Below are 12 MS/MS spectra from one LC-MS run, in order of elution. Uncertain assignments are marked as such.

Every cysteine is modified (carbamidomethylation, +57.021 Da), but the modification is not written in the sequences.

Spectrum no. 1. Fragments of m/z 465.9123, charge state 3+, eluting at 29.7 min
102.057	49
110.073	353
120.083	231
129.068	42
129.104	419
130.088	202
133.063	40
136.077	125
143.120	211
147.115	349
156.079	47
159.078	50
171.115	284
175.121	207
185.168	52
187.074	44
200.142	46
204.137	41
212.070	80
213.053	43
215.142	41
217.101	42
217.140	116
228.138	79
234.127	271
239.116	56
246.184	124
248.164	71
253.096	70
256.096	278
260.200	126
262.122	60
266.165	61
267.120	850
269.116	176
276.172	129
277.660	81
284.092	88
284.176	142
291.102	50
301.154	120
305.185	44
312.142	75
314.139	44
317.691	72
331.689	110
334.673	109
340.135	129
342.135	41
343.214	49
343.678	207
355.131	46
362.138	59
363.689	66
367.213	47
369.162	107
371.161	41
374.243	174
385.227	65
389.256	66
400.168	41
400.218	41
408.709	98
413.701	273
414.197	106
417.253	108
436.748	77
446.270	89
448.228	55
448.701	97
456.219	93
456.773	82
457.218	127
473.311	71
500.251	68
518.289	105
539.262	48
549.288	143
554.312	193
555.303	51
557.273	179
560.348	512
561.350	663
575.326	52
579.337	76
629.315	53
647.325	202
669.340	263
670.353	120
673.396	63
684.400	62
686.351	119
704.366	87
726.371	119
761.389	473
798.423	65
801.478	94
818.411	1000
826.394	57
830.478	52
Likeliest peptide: AGIHTVM(ox)ITGDHK [90%]
Calculated mass: 1394.6976 Da
Fragment assignments:
immonium H 110.073
b(2) 129.068
y(1)-H2O 129.104
y(1)-NH3 130.088
y(1) 147.115
y(2)-H2O 266.165
y(2) 284.176
b(7)++ 363.689
y(5)-H2O 539.262
y(5) 557.273
b(6) 579.337
b(7) 726.371
Apparently also in the isolation window: LGGGEEITR, 2+, precursor 466.25. Ions: b(2) 171.115, y(1) 175.121, b(3) 228.138, y(2) 276.172, y(3) 389.256, y(6) 704.366, y(7) 761.389, y(8) 818.411

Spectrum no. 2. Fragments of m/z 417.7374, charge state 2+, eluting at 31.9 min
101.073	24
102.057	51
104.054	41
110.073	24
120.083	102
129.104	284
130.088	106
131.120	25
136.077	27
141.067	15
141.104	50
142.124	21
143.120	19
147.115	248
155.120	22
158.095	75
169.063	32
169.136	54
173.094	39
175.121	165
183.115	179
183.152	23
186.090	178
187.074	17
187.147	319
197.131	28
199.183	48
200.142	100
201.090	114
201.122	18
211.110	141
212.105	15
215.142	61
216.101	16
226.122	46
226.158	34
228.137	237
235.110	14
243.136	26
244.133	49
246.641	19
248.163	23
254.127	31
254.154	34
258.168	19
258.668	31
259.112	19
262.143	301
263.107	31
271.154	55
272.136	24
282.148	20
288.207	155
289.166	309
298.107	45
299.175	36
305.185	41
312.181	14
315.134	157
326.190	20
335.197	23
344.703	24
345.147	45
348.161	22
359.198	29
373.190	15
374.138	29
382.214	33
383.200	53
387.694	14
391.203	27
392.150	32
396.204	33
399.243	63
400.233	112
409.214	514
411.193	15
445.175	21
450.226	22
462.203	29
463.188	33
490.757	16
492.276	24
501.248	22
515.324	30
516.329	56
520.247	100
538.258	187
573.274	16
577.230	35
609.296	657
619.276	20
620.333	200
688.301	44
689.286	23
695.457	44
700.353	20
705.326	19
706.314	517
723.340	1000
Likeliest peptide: TIGIDSTK [98%]
Calculated mass: 833.4494 Da
Fragment assignments:
y(1)-H2O 129.104
y(1)-NH3 130.088
y(1) 147.115
a(2) 187.147
b(2)-H2O 197.131
b(2) 215.142
y(2) 248.163
b(3)-H2O 254.154
y(3) 335.197
y(4) 450.226
y(6) 620.333
Apparently also in the isolation window: INAEFDK, 2+, precursor 418.72. Ions: b(2) 228.137, y(2) 262.143, b(3) 299.175, y(3) 409.214, y(4) 538.258, y(5) 609.296, y(6) 723.340

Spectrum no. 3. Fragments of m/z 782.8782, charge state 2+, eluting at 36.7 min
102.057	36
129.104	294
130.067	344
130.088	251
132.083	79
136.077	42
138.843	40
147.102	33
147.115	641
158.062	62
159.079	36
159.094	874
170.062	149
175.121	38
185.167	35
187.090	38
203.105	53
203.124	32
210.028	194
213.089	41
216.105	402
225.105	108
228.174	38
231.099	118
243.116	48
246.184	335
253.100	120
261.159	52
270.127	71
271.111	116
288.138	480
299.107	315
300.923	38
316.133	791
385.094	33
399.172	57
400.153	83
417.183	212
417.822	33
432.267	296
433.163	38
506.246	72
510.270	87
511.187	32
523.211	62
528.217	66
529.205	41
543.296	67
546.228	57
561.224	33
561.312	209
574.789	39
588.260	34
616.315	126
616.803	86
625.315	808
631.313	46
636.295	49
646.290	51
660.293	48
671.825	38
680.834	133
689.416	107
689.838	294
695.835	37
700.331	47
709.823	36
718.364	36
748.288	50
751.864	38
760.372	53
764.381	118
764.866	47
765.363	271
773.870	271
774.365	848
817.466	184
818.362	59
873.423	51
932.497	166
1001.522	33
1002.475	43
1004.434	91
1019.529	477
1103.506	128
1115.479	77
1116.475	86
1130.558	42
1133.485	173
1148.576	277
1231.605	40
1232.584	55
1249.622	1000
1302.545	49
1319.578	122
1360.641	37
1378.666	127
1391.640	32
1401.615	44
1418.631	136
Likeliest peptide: WETESDQKEWVK [99%]
Calculated mass: 1563.7205 Da
Fragment assignments:
immonium E 102.057
y(1)-H2O 129.104
y(1)-NH3 130.088
y(1) 147.115
immonium W 159.094
int ET-CO 203.105
int ET-H2O 213.089
y(2)-H2O 228.174
int ET 231.099
y(2) 246.184
a(2) 288.138
b(2) 316.133
b(3)-H2O 399.172
b(3) 417.183
y(3) 432.267
int TESD 433.163
y(8)++ 510.270
b(4)-H2O 528.217
y(4)-H2O 543.296
b(4) 546.228
y(4) 561.312
y(9)++ 574.789
y(10)-H2O++ 616.315
y(10)-NH3++ 616.803
y(10)++ 625.315
b(10)++ 660.293
y(11)-H2O++ 680.834
y(11)++ 689.838
b(11)++ 709.823
b(6) 748.288
precursor-H2O++ 773.870
precursor-NH3++ 774.365
y(6) 817.466
y(7) 932.497
y(8)-H2O 1001.522
y(8) 1019.529
b(9)-H2O 1115.479
b(9)-H2O 13C 1116.475
y(9)-H2O 1130.558
b(9) 1133.485
y(9) 1148.576
y(10)-H2O 1231.605
y(10)-NH3 1232.584
y(10) 1249.622
b(10)-NH3 1302.545
b(10) 1319.578
y(11) 1378.666
b(11)-NH3 1401.615
b(11) 1418.631

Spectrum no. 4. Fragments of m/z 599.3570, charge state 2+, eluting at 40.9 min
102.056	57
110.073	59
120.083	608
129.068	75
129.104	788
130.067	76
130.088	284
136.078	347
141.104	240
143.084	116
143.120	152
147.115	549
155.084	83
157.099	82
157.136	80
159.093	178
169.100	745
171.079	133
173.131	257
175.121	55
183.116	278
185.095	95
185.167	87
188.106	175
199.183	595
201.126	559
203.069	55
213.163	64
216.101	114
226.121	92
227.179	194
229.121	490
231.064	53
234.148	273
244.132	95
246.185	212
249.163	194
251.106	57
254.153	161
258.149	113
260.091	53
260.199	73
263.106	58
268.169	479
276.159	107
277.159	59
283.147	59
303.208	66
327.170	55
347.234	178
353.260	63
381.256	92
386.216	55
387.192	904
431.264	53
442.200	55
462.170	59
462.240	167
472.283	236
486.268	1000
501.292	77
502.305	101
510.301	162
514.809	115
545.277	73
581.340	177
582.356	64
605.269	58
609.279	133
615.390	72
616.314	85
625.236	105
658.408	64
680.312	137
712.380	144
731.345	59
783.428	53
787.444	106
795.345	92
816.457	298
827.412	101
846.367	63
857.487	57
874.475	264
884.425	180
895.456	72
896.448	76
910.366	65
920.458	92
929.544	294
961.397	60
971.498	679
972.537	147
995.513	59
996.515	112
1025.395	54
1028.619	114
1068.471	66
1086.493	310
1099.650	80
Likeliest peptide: LLNNQINQLK [95%]
Calculated mass: 1196.6877 Da
Fragment assignments:
y(1)-H2O 129.104
y(1)-NH3 130.088
y(1) 147.115
a(2) 199.183
b(2) 227.179
y(2) 260.199
y(8)++ 486.268
y(4) 502.305
y(5) 615.390
y(7) 857.487
Apparently also in the isolation window: LDSGDMAYISK, 2+, precursor 600.29. Ions: b(2) 229.121, y(2) 234.148, y(3) 347.234, y(4) 510.301, y(5) 581.340, y(6) 712.380, y(7) 827.412, y(8) 884.425, y(10) 1086.493

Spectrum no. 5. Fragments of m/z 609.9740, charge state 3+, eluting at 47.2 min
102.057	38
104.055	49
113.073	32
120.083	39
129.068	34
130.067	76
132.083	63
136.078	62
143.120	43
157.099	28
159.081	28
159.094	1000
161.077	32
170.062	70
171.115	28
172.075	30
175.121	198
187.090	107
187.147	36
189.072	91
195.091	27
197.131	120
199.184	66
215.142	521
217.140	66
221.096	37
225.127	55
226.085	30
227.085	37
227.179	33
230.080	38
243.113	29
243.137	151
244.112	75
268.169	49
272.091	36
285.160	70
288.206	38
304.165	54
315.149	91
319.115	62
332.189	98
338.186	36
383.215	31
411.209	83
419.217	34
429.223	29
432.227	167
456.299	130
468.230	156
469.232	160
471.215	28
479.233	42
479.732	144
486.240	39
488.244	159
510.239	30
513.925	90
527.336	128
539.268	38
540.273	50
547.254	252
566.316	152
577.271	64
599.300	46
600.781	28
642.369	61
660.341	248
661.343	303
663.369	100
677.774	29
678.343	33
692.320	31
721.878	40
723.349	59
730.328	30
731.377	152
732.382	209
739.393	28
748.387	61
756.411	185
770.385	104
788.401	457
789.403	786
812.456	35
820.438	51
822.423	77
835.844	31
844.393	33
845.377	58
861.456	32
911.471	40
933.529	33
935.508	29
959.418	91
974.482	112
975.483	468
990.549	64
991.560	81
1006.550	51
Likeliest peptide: GHTVGFMGDGINDAPALR [90%]
Calculated mass: 1826.8734 Da
Fragment assignments:
immonium M 104.055
immonium F 120.083
y(1) 175.121
b(2) 195.091
y(2) 288.206
y(4) 456.299
y(5) 527.336
b(6) 599.300
y(6) 642.369
y(7)-NH3 739.393
y(7) 756.411
b(10) 959.418
Apparently also in the isolation window: ELWGAIDQER, 2+, precursor 608.81. Ions: b(2) 243.137, y(2) 304.165, b(3) 429.223, y(3) 432.227, b(4) 486.240, y(4) 547.254, y(5) 660.341, y(6) 731.377, y(7) 788.401, y(8) 974.482

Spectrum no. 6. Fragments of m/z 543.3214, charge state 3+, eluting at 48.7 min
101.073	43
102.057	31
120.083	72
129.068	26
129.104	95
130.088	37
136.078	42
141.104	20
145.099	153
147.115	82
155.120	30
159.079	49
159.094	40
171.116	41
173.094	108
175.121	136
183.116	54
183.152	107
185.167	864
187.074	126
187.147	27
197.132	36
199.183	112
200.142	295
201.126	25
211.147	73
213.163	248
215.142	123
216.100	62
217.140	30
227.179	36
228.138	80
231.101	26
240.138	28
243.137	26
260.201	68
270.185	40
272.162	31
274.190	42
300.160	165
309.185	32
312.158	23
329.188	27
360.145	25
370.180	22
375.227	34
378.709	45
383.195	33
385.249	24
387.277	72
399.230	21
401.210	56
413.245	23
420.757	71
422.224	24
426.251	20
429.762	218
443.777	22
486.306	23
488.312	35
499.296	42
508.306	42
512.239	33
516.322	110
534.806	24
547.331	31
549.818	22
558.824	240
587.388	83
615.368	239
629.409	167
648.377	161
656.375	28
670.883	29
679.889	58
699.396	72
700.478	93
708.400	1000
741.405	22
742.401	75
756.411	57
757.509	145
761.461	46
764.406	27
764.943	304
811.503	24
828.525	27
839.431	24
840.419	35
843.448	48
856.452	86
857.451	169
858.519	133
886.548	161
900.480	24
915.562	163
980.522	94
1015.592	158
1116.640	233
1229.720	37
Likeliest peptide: VLGEITEEKLEIVR [50%]; else VLGELTEEKLEIVR [50%]
Mass alone cannot separate the I and L versions.
Fragment assignments (first sequence):
immonium E 102.057
int GE-CO 159.079
int LG 171.116
y(1) 175.121
a(2) 185.167
int GE 187.074
int IT-CO 187.147
int IT-H2O 197.132
b(2) 213.163
int IT 215.142
int TE 231.101
int EI 243.137
b(3) 270.185
y(2) 274.190
int LGE 300.160
int TEE 360.145
y(3) 387.277
b(4) 399.230
int GEIT 401.210
int LGEI 413.245
y(7)++ 443.777
y(4)-NH3 499.296
y(4) 516.322
y(9)-H2O++ 549.818
y(9)++ 558.824
y(10)++ 615.368
y(5) 629.409
y(11)-H2O++ 670.883
y(11)++ 679.889
y(12)-H2O++ 699.396
y(12)++ 708.400
y(6) 757.509
y(13)++ 764.943
y(7) 886.548
y(8) 1015.592
y(9) 1116.640
y(10) 1229.720

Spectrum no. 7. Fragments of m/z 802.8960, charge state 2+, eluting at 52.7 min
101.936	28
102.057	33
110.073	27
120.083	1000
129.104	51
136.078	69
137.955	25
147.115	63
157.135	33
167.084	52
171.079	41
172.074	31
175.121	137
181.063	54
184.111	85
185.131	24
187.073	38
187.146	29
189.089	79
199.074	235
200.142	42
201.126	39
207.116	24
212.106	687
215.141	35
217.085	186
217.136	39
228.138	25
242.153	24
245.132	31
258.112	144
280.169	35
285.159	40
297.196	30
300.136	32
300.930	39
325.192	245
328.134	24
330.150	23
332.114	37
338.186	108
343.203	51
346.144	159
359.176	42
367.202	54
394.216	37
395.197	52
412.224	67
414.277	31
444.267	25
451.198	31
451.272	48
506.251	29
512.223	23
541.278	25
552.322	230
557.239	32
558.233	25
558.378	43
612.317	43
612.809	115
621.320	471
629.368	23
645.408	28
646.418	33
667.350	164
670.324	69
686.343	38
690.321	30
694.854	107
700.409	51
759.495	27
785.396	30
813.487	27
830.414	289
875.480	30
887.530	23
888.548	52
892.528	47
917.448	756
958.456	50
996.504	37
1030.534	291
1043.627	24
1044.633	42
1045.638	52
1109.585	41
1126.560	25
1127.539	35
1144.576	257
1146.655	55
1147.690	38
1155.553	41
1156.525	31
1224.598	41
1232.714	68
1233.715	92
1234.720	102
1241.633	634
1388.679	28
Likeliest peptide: ESFPNLSYDTIYR [99%]
Calculated mass: 1603.7518 Da
Fragment assignments:
a(1) 102.057
immonium F 120.083
immonium Y 136.078
y(1) 175.121
int PN-CO 184.111
int TI-CO 187.146
a(2) 189.089
b(2)-H2O 199.074
int NL-CO 200.142
int LS 201.126
int PN 212.106
int TI 215.141
b(2) 217.085
int FP-CO 217.136
int NL 228.138
int FP 245.132
int PNL 325.192
y(2) 338.186
b(3)-H2O 346.144
int FPN 359.176
int PNLS 412.224
y(3) 451.272
y(4) 552.322
b(5)-H2O 557.239
y(10)-H2O++ 612.317
y(10)-NH3++ 612.809
y(10)++ 621.320
y(5) 667.350
b(6)-H2O 670.324
y(11)-NH3++ 686.343
int PNLSYD 690.321
y(11)++ 694.854
y(6) 830.414
y(7) 917.448
y(8) 1030.534
y(9)-H2O 1126.560
y(9) 1144.576
y(10)-NH3 1224.598
y(10) 1241.633

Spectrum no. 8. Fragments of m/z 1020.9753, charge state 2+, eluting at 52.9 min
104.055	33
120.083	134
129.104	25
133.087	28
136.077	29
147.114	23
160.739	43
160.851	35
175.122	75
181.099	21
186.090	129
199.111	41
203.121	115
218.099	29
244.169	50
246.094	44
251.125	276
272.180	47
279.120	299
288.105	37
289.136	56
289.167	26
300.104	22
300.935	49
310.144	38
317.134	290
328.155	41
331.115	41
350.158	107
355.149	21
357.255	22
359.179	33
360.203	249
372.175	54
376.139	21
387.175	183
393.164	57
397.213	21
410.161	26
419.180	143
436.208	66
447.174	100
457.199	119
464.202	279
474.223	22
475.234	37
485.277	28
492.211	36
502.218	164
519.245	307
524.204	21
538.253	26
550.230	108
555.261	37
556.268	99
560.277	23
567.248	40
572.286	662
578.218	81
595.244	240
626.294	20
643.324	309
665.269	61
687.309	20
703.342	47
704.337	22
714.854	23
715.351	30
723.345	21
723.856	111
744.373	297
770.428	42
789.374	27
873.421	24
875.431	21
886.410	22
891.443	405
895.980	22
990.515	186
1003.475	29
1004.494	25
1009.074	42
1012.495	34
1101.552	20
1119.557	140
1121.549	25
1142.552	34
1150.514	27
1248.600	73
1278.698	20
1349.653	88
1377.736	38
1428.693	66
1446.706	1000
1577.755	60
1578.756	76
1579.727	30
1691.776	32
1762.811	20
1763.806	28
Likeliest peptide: FMANMPTEEVFTAPDANR [99%]
Calculated mass: 2039.9081 Da
Fragment assignments:
immonium M 104.055
immonium F 120.083
y(1) 175.122
int PT-H2O 181.099
int AN 186.090
int PT 199.111
int NM-CO 218.099
int NM 246.094
a(2) 251.125
b(2) 279.120
y(2) 289.167
int PTE-H2O 310.144
int MAN 317.134
int PTE 328.155
b(3) 350.158
y(3) 360.203
a(4) 436.208
b(4)-NH3 447.174
int PTEE 457.199
b(4) 464.202
y(4) 475.234
y(5)-NH3 555.261
int PTEEV 556.268
y(10)++ 560.277
a(5) 567.248
y(5) 572.286
b(5)-NH3 578.218
b(5) 595.244
y(6)-NH3 626.294
y(6) 643.324
int PTEEVF 703.342
y(13)-H2O++ 714.854
y(13)-H2O++ 13C 715.351
y(13)++ 723.856
y(7) 744.373
y(14)++ 789.374
y(8) 891.443
y(9) 990.515
y(10)-H2O 1101.552
y(10) 1119.557
b(10) 1150.514
y(11) 1248.600
y(12) 1349.653
y(13)-H2O 1428.693
y(13) 1446.706
y(14) 1577.755
y(14) 13C 1578.756

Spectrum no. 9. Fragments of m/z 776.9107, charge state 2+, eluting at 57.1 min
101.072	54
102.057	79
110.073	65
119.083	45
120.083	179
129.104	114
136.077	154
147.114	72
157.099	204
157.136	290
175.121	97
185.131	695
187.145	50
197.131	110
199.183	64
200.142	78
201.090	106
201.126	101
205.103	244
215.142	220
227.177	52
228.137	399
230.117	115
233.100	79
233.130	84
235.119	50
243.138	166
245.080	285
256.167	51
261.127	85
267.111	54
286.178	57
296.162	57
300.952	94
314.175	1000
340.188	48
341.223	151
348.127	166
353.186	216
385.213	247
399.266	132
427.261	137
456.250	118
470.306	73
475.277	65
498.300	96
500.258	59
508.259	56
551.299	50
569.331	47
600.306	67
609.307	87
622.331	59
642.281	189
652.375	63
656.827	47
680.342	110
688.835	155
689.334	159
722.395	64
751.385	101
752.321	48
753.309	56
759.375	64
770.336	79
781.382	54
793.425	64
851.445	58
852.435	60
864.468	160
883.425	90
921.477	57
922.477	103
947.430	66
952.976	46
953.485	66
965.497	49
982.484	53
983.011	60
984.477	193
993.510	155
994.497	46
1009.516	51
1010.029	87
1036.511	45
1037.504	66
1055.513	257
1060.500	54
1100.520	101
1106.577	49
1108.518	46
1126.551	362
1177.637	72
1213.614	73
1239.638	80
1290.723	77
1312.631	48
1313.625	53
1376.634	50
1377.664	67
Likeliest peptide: LAEIAATIQHELED [99%]
Calculated mass: 1551.7781 Da
Fragment assignments:
immonium Q 101.072
immonium E 102.057
immonium H 110.073
a(2) 157.136
b(2) 185.131
y(2)-H2O 245.080
int IAA 256.167
a(3) 286.178
b(3)-H2O 296.162
b(3) 314.175
int AEIA 385.213
a(4) 399.266
b(4) 427.261
a(5) 470.306
b(5) 498.300
int IQHE 508.259
y(5) 642.281
b(7)-H2O 652.375
y(6)-NH3 753.309
y(6) 770.336
y(7) 883.425
y(8) 984.477
y(9)-H2O 1037.504
y(9) 1055.513
y(10) 1126.551
b(11) 1177.637
y(11) 1239.638
b(12) 1290.723

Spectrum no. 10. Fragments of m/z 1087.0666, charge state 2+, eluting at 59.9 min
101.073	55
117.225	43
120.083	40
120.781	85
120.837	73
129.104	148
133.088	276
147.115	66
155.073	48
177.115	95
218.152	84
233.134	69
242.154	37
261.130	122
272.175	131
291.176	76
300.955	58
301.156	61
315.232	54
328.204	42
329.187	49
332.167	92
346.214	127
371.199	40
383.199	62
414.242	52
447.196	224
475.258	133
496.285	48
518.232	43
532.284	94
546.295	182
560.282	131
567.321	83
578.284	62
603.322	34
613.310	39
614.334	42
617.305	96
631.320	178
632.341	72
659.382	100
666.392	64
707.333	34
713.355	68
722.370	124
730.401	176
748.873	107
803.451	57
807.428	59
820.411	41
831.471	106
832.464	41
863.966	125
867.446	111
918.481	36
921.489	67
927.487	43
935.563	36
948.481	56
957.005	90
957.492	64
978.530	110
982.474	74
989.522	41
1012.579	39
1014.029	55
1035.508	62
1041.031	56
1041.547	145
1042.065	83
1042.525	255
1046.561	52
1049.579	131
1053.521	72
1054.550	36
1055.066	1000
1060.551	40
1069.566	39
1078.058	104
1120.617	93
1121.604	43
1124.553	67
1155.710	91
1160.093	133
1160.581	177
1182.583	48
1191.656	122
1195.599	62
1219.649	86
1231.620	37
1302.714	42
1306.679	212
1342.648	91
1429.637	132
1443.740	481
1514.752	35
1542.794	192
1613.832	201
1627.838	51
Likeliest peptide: M(ox)LADIAVHDAAAFTALAEQAK [99%]
Calculated mass: 2172.0885 Da
Fragment assignments:
immonium Q 101.073
immonium F 120.083
y(1)-H2O 129.104
y(1) 147.115
y(2) 218.152
a(2) 233.134
b(2) 261.130
y(3)-H2O 328.204
y(3)-NH3 329.187
b(3) 332.167
y(3) 346.214
int ADIA 371.199
b(4)-CH4SO 383.199
b(4) 447.196
y(4) 475.258
b(5)-CH4SO 496.285
a(5) 532.284
y(5) 546.295
b(5) 560.282
b(6)-CH4SO 567.321
a(6) 603.322
b(6)-H2O 613.310
b(6) 631.320
y(6) 659.382
b(7)-CH4SO 666.392
b(14)-H2O++ 713.355
y(14)++ 722.370
b(7) 730.401
b(15)-H2O++ 748.873
b(8)-CH4SO 803.451
y(16)++ 807.428
y(8) 831.471
y(17)++ 863.966
b(8) 867.446
b(9)-CH4SO 918.481
y(18)++ 921.489
y(19)-NH3++ 948.481
y(19)++ 957.005
y(9) 978.530
b(9) 982.474
b(10)-CH4SO 989.522
b(20)++ 1014.029
b(10)-H2O 1035.508
y(10) 1049.579
b(10) 1053.521
precursor-CH4SO++ 1055.066
b(11)-CH4SO 1060.551
precursor-H2O++ 1078.058
y(11) 1120.617
b(11) 1124.553
y(12) 1191.656
b(12) 1195.599
y(13) 1306.679
b(13) 1342.648
y(14) 1443.740
b(15) 1514.752
y(15) 1542.794
y(16) 1613.832
b(16) 1627.838

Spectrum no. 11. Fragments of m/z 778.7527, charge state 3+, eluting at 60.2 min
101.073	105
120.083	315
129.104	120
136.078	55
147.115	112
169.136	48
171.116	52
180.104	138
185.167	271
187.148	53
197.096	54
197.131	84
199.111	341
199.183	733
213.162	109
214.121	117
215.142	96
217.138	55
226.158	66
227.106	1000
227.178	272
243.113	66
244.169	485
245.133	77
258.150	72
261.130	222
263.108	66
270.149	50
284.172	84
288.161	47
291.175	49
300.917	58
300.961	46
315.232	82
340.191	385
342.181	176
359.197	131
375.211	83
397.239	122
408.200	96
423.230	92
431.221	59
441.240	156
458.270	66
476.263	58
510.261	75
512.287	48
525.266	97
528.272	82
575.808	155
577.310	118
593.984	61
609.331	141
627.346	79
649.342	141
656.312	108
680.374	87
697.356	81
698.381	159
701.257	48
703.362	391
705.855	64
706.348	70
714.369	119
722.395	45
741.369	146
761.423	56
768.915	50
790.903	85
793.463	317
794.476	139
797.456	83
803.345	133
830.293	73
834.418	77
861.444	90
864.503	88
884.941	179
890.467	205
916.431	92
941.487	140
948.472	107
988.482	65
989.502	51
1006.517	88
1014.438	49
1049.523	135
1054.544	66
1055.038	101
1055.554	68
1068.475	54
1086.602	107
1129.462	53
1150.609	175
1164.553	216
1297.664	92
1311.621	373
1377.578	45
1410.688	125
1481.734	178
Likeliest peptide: LLPEITSVAVFDTSFHTTMPK [99%]
Calculated mass: 2333.1977 Da
Fragment assignments:
immonium F 120.083
y(1)-H2O 129.104
y(1) 147.115
a(2) 199.183
y(2)-H2O 226.158
b(2) 227.178
y(2) 244.169
int SVA 258.150
int TSV-H2O 270.149
int TSV 288.161
int LPE 340.191
int TSVA 359.197
y(3) 375.211
y(7)++ 431.221
int PEIT 441.240
y(4) 476.263
y(9)++ 525.266
int PEITS 528.272
y(5) 577.310
int PEITSV 627.346
y(11)++ 656.312
y(19)+++ 703.362
y(12)++ 705.855
y(6) 714.369
y(13)++ 741.369
y(14)++ 790.903
y(15)++ 834.418
y(7) 861.444
y(16)++ 884.941
y(17)++ 941.487
y(8) 948.472
y(9) 1049.523
y(19)++ 1054.544
y(19)++ 13C 1055.038
y(10) 1164.553
y(11) 1311.621
y(12) 1410.688
y(13) 1481.734

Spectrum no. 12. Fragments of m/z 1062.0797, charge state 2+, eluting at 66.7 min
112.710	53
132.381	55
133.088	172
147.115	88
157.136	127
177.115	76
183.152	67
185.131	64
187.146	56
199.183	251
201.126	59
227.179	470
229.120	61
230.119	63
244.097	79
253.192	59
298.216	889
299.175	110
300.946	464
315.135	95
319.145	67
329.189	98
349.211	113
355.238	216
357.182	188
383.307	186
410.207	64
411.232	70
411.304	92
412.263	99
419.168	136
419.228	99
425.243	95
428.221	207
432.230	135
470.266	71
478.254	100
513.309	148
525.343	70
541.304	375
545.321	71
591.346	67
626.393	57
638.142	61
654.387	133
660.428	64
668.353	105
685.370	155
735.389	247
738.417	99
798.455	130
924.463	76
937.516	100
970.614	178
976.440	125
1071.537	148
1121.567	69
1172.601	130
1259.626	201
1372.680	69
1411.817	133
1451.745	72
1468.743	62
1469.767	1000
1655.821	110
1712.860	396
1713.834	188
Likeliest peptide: LIAIGGEPLSTFGEFLETTK [99%]
Calculated mass: 2122.1198 Da
Fragment assignments:
y(1) 147.115
int IA-CO 157.136
int IA 185.131
a(2) 199.183
int LS 201.126
b(2) 227.179
int GGE 244.097
b(3) 298.216
int AIGG 299.175
y(3) 349.211
int IAIG 355.238
int IGGE 357.182
a(4) 383.307
b(4) 411.304
y(4) 478.254
b(6) 525.343
y(5) 591.346
a(7) 626.393
b(7) 654.387
y(13)++ 735.389
y(6) 738.417
y(8) 924.463
y(9) 1071.537
y(10) 1172.601
y(11) 1259.626
y(12) 1372.680
y(13)-H2O 1451.745
y(13) 1469.767
y(15) 1655.821
y(16) 1712.860

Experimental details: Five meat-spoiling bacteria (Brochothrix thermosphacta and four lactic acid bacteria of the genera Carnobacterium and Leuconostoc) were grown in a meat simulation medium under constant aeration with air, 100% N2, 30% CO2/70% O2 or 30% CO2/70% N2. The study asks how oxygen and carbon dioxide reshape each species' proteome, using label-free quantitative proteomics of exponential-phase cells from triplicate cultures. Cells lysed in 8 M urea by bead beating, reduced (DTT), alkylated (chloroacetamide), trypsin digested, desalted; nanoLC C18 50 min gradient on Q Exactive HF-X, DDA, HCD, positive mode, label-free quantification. Sample details: material: bacterial cells; medium: meat simulation medium; time: exponential growth phase. Proteins were digested with trypsin. Mass spectrometer: Q Exactive HF-X. Fragmentation method: HCD.